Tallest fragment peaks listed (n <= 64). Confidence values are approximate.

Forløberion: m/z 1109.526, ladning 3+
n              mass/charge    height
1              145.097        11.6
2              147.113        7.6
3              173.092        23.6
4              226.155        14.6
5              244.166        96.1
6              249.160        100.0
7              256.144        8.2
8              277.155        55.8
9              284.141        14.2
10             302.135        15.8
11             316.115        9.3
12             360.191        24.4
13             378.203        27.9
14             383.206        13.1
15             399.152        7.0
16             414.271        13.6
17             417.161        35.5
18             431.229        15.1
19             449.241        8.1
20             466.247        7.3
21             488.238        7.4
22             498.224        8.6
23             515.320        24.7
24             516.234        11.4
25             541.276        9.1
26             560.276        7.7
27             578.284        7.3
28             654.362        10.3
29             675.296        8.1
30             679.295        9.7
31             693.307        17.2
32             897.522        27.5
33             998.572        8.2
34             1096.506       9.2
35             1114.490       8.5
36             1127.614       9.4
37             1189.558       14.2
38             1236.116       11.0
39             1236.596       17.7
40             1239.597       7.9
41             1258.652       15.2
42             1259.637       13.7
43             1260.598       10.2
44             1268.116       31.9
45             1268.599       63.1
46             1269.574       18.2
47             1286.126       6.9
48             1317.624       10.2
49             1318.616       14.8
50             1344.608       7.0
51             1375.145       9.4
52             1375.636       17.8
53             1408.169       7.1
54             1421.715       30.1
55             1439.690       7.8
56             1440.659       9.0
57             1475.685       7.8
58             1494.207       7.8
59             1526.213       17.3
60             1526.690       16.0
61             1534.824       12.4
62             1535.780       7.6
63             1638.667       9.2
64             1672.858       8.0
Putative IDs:
1. YITAEDVGTSVQDM(+15.99)EHIYMETPWVTGIPK (99%)
PTMs: oxidation on M14
Elemental formula: C148H224N34O49S2
Calculated mass: 3325.5523 Da
Matched intensity: 72%
Residues the ladder does not order: Y1-I2, T9-M14, E15-H16, P22-V24, G26-I27
Ion assignments: 145.097 -> int TA-CO, 147.113 -> y1, 173.092 -> int TA, 226.155 -> y2-H2O, 244.166 -> y2, 249.160 -> a2, 256.144 -> int PW-CO, 277.155 -> b2, 284.141 -> int PW, 302.135 -> int TAE, 316.115 -> int AED, 360.191 -> b3-H2O, 378.203 -> b3, 383.206 -> int PWV, 414.271 -> y4, 417.161 -> int TAED, 431.229 -> b4-H2O, 449.241 -> b4, 515.320 -> y5, 541.276 -> int PWVTG, 560.276 -> b5-H2O, 578.284 -> b5, 654.362 -> int PWVTGI, 675.296 -> b6-H2O, 693.307 -> b6, 897.522 -> y8, 998.572 -> y9, 1127.614 -> y10, 1239.597 -> y21^2+, 1258.652 -> y11, 1268.116 -> y22^2+, 1317.624 -> y23^2+, 1375.145 -> y24^2+, 1375.636 -> y24^2+ iso1, 1421.715 -> y12, 1439.690 -> y25^2+, 1526.690 -> b14, 1534.824 -> y13, 1638.667 -> b15-NH3

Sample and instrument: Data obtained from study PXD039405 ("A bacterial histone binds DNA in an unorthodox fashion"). Conditions of this sample: organism: Bdellovibrio bacteriovorus; material: cells; extract: whole cell extract; method: Q Exactive, HCD, 120 min gradient. Cleavage enzyme: trypsin. Fragmentation mode: HCD.